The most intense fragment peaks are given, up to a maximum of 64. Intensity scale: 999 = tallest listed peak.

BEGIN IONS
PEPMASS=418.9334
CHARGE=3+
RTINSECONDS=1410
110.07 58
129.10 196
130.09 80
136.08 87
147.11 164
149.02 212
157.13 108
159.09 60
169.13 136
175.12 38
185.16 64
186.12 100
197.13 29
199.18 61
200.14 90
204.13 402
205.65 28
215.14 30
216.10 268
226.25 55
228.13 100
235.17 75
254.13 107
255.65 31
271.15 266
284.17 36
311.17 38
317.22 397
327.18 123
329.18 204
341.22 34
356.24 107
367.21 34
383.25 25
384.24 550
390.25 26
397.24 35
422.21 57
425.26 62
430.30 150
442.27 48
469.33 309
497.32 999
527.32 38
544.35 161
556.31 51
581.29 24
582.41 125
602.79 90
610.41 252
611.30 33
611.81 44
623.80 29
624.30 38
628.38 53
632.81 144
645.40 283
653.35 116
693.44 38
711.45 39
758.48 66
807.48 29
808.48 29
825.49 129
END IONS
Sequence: NRLIITNILGK
ID confidence: very high
Other possibilities: none found
PTMs: none
Formula: C56H103N17O15
Theoretical neutral mass: 1253.7820 Da
Matched intensity: 74%
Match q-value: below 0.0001
Marked peaks:
129.10: y1-H2O
130.09: y1-NH3
147.11: y1
186.12: y2-H2O
197.13: int(IT-H2O)
200.14: int(NI-CO)
204.13: y2
215.14: int(IT)
216.10: int(TN)
228.13: int(NI)
254.13: b2-NH3
271.15: b2
311.17: int(ITN-H2O)
317.22: y3
329.18: int(ITN)
341.22: int(NIL)
356.24: a3
367.21: b3-NH3
384.24: b3
430.30: y4
442.27: int(IITN)
469.33: a4
497.32: b4
527.32: y5-NH3
544.35: y5
582.41: a5
610.41: b5
645.40: y6
693.44: b6-H2O
711.45: b6
758.48: y7
807.48: b7-H2O
825.49: b7

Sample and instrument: Protein digestion was performed with trypsin. Measured on Orbitrap Exploris 480.